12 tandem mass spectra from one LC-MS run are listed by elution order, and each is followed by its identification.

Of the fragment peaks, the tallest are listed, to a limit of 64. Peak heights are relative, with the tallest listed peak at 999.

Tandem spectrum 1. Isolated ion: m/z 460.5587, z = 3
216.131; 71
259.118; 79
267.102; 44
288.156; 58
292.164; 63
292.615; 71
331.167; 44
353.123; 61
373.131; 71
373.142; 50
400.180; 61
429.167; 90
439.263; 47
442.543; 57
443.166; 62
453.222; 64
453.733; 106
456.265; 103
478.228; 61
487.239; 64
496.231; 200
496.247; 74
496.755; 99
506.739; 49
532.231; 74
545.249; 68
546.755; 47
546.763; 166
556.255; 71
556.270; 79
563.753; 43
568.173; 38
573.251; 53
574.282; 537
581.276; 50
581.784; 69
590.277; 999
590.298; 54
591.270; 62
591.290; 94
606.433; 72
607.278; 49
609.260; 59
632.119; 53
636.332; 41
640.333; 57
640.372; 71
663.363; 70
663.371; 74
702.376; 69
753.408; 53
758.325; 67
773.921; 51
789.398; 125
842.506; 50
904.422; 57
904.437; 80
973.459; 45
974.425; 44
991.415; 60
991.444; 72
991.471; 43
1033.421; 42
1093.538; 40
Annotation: y2-H2O+ = 216.131, b3+ = 288.156, y3-NH3+ = 331.167, y9-H2O++ = 487.239, y9++ = 496.231, y10++ = 546.763, y5-H2O+ = 556.270, b6-H2O+ = 573.251, y5+ = 574.282, y11-H2O++ = 581.276, y11++ = 590.277, b6+ = 591.270, y6+ = 702.376, y7+ = 789.398, y8+ = 904.437, y9-H2O+ = 973.459, y9+ = 991.471
Shortlist:
- SISTSDSKPENSK: 0.99
Error: -2.4 ppm | Share of listed intensity explained: 48%

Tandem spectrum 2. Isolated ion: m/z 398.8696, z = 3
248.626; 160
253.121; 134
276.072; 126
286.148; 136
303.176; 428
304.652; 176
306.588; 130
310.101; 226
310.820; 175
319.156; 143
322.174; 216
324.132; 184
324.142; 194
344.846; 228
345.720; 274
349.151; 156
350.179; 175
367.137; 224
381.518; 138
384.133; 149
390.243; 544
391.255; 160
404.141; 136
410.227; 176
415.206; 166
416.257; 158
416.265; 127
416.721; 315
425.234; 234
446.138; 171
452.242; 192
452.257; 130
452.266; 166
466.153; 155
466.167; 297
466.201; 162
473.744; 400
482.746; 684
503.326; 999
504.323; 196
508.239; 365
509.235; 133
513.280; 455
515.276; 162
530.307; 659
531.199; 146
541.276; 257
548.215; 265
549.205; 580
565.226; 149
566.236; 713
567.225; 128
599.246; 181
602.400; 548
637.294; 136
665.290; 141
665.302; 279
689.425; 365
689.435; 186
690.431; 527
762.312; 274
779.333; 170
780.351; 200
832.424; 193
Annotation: y3-NH3+ = 286.148, y3+ = 303.176, b3-H2O+ = 319.156, int AHD = 324.132, b7-H2O++ = 324.142, int HDGG = 367.137, y4+ = 416.265, y5-NH3+ = 513.280, y5+ = 530.307, b6-H2O+ = 548.215, b6-NH3+ = 549.205, b6+ = 566.236, b7+ = 665.302, b8-NH3+ = 762.312, b8+ = 779.333
Shortlist:
- QAHDGGVNLGAR: 0.90
Error: -2.6 ppm | Share of listed intensity explained: 29%

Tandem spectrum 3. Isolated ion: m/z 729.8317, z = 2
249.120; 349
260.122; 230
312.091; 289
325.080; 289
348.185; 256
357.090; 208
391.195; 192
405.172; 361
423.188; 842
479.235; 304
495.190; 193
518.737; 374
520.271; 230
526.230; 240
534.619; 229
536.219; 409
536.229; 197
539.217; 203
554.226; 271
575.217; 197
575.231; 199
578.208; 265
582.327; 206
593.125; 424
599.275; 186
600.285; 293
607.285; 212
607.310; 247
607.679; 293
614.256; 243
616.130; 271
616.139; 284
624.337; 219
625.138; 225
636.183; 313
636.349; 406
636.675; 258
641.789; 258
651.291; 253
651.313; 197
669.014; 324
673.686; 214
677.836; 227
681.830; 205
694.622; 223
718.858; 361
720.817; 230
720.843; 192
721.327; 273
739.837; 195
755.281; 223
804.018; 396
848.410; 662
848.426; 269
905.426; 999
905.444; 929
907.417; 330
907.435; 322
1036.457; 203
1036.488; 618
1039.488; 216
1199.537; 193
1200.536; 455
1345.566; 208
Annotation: b3+ = 260.122, b4-H2O+ = 405.172, b4+ = 423.188, y11++ = 518.737, y5+ = 520.271, a5+ = 526.230, b5-H2O+ = 536.219, b5+ = 554.226, y6+ = 607.310, y13-H2O++ = 641.789, prec-H2O++ = 720.817, prec-NH3++ = 721.327, y9+ = 848.410, y10+ = 905.426, y11+ = 1036.488, y12+ = 1199.537
Shortlist:
- SATYMGPSGSGQSTK: 0.90
Error: +2.2 ppm | Share of listed intensity explained: 33%

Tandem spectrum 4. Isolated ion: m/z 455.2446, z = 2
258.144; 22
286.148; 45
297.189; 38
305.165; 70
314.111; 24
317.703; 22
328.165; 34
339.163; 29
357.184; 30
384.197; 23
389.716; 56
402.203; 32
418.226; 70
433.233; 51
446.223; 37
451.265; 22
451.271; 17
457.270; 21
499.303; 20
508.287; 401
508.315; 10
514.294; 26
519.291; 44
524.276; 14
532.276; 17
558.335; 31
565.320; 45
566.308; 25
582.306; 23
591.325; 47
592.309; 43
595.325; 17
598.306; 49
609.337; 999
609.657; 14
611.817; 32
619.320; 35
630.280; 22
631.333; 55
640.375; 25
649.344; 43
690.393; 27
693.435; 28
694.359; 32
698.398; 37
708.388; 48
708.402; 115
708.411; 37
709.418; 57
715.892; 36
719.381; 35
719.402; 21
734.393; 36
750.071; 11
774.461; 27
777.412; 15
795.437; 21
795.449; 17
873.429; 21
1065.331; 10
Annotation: int VTG = 258.144, y7-NH3++ = 389.716, b5+ = 402.203, y8-NH3++ = 418.226, y3+ = 451.265, y4+ = 508.287, y5-H2O+ = 591.325, y5-NH3+ = 592.309, y5+ = 609.337, y6-H2O+ = 690.393, y6+ = 708.402, y7-H2O+ = 777.412, y7+ = 795.437
Shortlist:
- GGSVTGYLR: 0.99
Error: +3.4 ppm | Share of listed intensity explained: 56%

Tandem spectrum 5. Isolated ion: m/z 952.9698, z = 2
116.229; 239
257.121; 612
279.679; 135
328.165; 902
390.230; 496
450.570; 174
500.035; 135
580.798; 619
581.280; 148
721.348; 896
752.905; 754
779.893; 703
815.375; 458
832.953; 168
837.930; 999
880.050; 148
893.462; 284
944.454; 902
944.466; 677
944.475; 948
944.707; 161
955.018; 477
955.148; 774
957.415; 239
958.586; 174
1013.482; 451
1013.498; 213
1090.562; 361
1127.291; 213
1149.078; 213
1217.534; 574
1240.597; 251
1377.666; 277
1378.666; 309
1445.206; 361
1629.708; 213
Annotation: b3+ = 257.121, b4+ = 328.165, b12-NH3++ = 580.798, b14++ = 721.348, y7+ = 815.375, prec-NH3++ = 944.454, y9+ = 1013.482, b11+ = 1090.562, y11+ = 1240.597, y12+ = 1377.666, y12+ M+1 = 1378.666
Shortlist:
- NAAALSHNIPTSYTSETK: 0.90
Error: -1.3 ppm | Share of listed intensity explained: 39%

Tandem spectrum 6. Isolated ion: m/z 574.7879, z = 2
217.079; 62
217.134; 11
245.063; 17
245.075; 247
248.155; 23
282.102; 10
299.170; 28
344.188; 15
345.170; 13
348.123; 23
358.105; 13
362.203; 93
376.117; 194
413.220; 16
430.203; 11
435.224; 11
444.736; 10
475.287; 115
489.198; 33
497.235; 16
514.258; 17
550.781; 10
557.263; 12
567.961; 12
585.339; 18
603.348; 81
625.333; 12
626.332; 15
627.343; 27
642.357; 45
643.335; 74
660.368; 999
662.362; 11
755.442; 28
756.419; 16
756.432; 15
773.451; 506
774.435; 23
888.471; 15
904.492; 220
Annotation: a2+ = 217.079, b2+ = 245.075, int IGQ = 299.170, y3-H2O+ = 344.188, a3+ = 348.123, b3-H2O+ = 358.105, y3+ = 362.203, b3+ = 376.117, y4+ = 475.287, b4+ = 489.198, y5-H2O+ = 585.339, y5+ = 603.348, y6-H2O+ = 642.357, y6-NH3+ = 643.335, y6+ = 660.368, y7-H2O+ = 755.442, y7-NH3+ = 756.419, y7+ = 773.451, y8+ = 904.492
Shortlist:
- DEMIGQLNTK: 0.99
Error: +6.0 ppm | Share of listed intensity explained: 90%

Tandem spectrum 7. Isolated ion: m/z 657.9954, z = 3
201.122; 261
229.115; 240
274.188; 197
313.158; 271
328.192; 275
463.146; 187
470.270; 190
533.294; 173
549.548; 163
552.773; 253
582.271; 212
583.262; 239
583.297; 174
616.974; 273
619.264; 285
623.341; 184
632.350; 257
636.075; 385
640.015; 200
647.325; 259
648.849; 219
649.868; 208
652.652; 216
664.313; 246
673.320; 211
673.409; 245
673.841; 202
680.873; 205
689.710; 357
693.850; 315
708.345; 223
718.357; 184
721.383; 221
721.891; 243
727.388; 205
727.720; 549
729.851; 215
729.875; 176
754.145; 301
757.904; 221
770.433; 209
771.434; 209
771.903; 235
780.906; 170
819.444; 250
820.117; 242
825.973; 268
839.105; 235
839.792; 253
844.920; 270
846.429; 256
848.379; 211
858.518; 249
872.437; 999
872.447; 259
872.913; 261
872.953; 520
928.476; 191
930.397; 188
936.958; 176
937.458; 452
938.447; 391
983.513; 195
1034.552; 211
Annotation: a2+ = 201.122, b2+ = 229.115, y2+ = 274.188, y11-H2O++ = 664.313, y11++ = 673.320, y6+ = 718.357, y12++ = 729.875, y7+ = 846.429, y15++ = 872.437, y16++ = 936.958
Shortlist:
- VEGDIIFTHNQWGNSVR: 0.90
Error: +2.3 ppm | Share of listed intensity explained: 18%

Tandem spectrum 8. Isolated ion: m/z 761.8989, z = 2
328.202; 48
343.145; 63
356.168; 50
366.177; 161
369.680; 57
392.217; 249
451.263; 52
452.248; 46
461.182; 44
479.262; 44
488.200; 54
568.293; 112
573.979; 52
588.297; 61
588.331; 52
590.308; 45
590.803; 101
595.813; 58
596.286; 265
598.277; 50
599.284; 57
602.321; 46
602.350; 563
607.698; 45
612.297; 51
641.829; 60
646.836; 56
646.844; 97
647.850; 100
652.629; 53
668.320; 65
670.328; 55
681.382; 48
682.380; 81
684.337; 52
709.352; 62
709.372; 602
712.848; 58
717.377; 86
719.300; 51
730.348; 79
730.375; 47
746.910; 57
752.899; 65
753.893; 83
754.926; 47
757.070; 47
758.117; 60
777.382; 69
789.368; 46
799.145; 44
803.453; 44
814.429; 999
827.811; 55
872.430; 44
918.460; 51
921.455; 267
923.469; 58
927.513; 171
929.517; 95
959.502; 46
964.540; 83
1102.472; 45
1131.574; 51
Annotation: int IDH = 366.177, y4+ = 392.217, int IDHL = 479.262, a5+ = 568.293, y11++ = 590.308, b5+ = 596.286, y6+ = 602.350, y12++ = 646.844, b6+ = 709.372, y7+ = 717.377, prec-H2O++ = 752.899, y8+ = 814.429, b8+ = 921.455, y9+ = 927.513, b10+ = 1131.574
Shortlist:
- MVIDHLPDPITGSK: 0.99
Error: -1.9 ppm | Share of listed intensity explained: 57%

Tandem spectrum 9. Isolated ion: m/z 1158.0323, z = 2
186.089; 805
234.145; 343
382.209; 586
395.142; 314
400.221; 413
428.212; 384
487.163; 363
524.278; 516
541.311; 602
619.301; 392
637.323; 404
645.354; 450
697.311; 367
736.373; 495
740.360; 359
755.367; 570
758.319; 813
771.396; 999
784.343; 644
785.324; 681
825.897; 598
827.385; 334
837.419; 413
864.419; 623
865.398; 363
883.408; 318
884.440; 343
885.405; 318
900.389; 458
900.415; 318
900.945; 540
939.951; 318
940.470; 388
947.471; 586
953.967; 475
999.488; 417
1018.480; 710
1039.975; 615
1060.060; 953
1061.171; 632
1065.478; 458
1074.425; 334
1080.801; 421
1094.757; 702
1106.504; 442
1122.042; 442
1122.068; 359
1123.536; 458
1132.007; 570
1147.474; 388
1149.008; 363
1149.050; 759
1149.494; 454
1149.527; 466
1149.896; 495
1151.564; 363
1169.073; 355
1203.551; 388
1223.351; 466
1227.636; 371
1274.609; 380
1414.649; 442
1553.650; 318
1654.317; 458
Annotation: b2+ = 186.089, y2+ = 234.145, b4+ = 428.212, b5-NH3+ = 524.278, y6+ = 697.311, b7+ = 771.396, y7+ = 784.343, y8-H2O+ = 865.398, y8+ = 883.408, b8+ = 900.415, b9+ = 999.488, y19++ = 1065.478, prec-H2O++ = 1149.008, prec-NH3++ = 1149.527, b13-H2O+ = 1414.649
Shortlist:
- ANELITEEVNGMMVSSNDFSK: 0.90
Error: +1.9 ppm | Share of listed intensity explained: 23%

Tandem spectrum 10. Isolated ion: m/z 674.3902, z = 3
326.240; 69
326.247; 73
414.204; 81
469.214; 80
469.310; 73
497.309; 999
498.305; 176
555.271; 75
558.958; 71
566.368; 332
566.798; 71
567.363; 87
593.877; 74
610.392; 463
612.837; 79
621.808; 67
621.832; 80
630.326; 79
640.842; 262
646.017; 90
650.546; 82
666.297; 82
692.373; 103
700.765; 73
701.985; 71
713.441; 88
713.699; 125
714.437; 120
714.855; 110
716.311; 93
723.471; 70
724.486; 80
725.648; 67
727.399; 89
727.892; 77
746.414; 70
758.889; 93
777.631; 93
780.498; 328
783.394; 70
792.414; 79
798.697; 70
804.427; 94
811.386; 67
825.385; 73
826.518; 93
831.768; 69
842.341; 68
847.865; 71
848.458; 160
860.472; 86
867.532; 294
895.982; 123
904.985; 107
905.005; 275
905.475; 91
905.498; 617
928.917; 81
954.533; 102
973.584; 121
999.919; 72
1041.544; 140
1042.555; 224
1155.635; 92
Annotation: b3+ = 326.247, y5+ = 497.309, y6+ = 610.392, b12-H2O++ = 640.842, y7+ = 723.471, y14++ = 727.399, y8+ = 780.498, y16++ = 848.458, y9+ = 867.532, y17++ = 905.005, y18++ = 954.533, b9+ = 1041.544
Shortlist:
- IVILEKDDDLSGILPPVGK: 0.99
Error: +1.6 ppm | Share of listed intensity explained: 38%

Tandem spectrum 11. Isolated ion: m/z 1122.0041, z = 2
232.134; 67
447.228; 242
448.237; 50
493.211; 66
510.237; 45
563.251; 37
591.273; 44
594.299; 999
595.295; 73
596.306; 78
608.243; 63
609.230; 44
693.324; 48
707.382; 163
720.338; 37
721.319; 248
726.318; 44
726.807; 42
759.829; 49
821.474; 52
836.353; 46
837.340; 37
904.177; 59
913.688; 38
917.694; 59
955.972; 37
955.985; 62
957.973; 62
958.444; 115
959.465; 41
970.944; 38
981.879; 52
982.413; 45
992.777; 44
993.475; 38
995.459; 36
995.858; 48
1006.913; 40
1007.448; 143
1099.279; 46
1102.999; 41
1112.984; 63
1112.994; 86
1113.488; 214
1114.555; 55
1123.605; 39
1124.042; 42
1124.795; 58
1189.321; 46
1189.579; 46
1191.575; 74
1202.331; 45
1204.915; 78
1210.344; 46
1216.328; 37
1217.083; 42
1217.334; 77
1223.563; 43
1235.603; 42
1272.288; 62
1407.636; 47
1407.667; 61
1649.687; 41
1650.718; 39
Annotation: y4+ = 447.228, b4+ = 493.211, y5+ = 594.299, b5+ = 608.243, a6+ = 693.324, y6+ = 707.382, b6+ = 721.319, b7+ = 836.353, prec-H2O++ = 1112.994, prec-NH3++ = 1113.488, y11+ = 1235.603, y13+ = 1407.636, b15+ = 1649.687
Shortlist:
- MVFDDIDGDGDQDLIFTNGR: 0.90
Error: +3.9 ppm | Share of listed intensity explained: 46%

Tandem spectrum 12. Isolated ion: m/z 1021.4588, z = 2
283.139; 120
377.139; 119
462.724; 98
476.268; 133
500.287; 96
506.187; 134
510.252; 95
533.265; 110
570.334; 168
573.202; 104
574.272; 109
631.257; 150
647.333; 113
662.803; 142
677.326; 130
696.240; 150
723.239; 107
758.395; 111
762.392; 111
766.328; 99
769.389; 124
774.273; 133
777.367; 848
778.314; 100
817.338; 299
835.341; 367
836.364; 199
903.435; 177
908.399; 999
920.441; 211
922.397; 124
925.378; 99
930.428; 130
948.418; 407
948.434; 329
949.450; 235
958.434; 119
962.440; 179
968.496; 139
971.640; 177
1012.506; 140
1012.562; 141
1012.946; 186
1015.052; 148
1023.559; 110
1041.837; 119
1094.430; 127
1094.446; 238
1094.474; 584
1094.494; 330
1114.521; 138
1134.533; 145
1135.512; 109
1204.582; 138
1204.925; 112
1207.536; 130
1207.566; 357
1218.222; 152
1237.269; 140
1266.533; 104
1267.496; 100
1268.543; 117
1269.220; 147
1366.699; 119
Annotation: b4+ = 377.139, y4+ = 476.268, int SLIW = 500.287, b5+ = 506.187, y5-NH3+ = 574.272, y7+ = 777.367, b8-H2O+ = 817.338, b8+ = 835.341, y8+ = 908.399, b9-H2O+ = 930.428, b9+ = 948.434, prec-NH3++ = 1012.946, y9+ = 1094.474, b10+ = 1134.533, y10+ = 1207.566
Shortlist:
- GFGDEESLIWMGEDDTIK: 0.90
Error: +2.2 ppm | Share of listed intensity explained: 41%

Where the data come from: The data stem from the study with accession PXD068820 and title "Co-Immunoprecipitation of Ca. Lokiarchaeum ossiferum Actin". Derived from Candidatus Lokiarchaeum ossiferum. Sample conditions: material: formaldehyde-crosslinked cell lysate; treatment: anti-Lokiactin antibody pull-down; extract: immunoprecipitation, on-bead digest. Protease: trypsin. The mass spectrometer used for acquisition was timsTOF HT.